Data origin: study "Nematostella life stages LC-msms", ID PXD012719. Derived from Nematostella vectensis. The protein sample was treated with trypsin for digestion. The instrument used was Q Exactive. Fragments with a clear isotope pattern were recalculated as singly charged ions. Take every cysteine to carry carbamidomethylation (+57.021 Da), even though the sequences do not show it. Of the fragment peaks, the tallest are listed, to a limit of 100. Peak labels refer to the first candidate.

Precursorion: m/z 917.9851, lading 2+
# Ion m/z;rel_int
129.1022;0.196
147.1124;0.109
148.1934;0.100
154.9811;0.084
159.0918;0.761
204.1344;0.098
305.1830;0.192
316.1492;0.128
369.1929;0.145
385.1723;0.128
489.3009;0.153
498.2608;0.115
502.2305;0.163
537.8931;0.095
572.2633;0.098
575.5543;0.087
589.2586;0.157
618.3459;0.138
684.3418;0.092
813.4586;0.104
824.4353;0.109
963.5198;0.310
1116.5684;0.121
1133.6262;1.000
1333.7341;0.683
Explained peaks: 147.1124 -> y1 +K, 204.1344 -> y2 +G, 305.1830 -> y3 +T, 489.3009 -> y5 +LA, 618.3459 -> y6 +E, 963.5198 -> y9 +TMI, 1133.6262 -> y11 +GI, 1333.7341 -> y13 +SL, 316.1492 -> b3 +SDI, 502.2305 -> b4 +W, 589.2586 -> b5 +S, 129.1022 -> y1-H2O, 684.3418 -> b6-H2O, 159.0918 -> immonium W
Candidates:
1. SDIWSLGITMIELATGK | 0.99
Modified residues: none
Share of listed intensity explained: 78%
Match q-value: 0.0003
Residues whose order the peaks leave open: S1-I3, G7-I8, T9-I11, L13-A14